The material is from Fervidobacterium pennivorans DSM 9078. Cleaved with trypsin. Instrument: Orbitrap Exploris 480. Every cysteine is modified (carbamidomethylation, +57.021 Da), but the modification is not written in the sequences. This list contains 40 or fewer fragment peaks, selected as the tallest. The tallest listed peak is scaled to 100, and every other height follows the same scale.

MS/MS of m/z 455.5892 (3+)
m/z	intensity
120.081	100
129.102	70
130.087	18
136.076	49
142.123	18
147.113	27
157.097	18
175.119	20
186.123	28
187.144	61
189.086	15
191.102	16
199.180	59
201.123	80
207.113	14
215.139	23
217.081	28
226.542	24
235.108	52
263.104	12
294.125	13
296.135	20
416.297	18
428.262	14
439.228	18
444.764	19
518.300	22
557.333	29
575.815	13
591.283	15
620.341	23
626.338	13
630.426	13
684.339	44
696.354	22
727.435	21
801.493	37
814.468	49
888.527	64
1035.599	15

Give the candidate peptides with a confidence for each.
- ITDFSGNTLIRK	99%

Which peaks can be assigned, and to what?
147.11 → y(1)
416.30 → y(3)
630.43 → y(5)
801.49 → y(7)
888.53 → y(8)
444.76 → y(8)²⁺
1035.60 → y(9)
518.30 → y(9)²⁺
575.82 → y(10)²⁺
626.34 → y(11)²⁺
215.14 → b(2)
129.10 → y(1)-H2O
130.09 → y(1)-NH3
187.14 → a(2)
120.08 → imm(F)